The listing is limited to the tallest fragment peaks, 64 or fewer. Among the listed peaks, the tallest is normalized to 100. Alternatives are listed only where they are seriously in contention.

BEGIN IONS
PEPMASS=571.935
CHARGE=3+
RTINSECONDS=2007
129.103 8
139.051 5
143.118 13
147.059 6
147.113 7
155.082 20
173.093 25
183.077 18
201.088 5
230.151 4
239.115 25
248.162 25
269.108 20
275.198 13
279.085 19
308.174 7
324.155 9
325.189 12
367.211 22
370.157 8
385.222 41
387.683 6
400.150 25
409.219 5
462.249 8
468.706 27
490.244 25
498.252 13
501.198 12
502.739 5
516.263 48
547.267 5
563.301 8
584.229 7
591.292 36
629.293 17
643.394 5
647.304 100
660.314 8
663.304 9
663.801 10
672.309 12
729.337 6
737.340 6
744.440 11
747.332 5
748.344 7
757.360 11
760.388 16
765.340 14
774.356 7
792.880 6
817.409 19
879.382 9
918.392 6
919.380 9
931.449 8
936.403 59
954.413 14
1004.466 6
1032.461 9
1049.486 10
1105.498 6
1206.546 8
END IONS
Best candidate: EAGIHTC(pam)NGLMMHTK
Reliability: 99%
Not ruled out: nothing close
Modified residues: propionamide on C7
Elemental formula: C70H116N22O22S3
Calculated mass: 1712.7797 Da
Neutral mass: 1712.783 Da
Specificity: one end was not made by the enzyme
Residues the ladder does not order: G3-I4
Labelled peaks: 147.113 -> y1+, 248.162 -> y2+, 385.222 -> y3+, 516.263 -> y4+, 647.304 -> y5+, 324.155 -> y5++, 760.388 -> y6+, 817.409 -> y7+, 931.449 -> y8+, 1105.498 -> y9+, 1206.546 -> y10+, 672.309 -> y11++, 757.360 -> y13++, 792.880 -> y14++, 201.088 -> b2+, 954.413 -> b9+, 129.103 -> y1-H2O+, 230.151 -> y2-H2O+, 367.211 -> y3-H2O+, 498.252 -> y4-H2O+, 629.293 -> y5-H2O+, 663.304 -> y11-H2O++, 183.077 -> b2-H2O+, 490.244 -> b5-H2O+, 591.292 -> b6-H2O+, 765.340 -> b7-H2O+, 879.382 -> b8-H2O+, 936.403 -> b9-H2O+, 468.706 -> b9-H2O++, 1049.486 -> b10-H2O+, 173.093 -> a2+, 239.115 -> internal HT, 269.108 -> internal MH, 308.174 -> internal GIH, 370.157 -> internal MHT, 400.150 -> internal MMH, 409.219 -> internal GIHT, 501.198 -> internal MMHT, 663.801 -> y11-H2O++ M+1

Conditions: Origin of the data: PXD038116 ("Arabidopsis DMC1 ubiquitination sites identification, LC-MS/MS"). Sample details: organism: Arabidopsis thaliana; material: recombinant DMC1 protein purified from Escherichia coli; treatment: in vitro ubiquitination assay. The peptides result from digestion with trypsin. Instrument used: Orbitrap Fusion Lumos.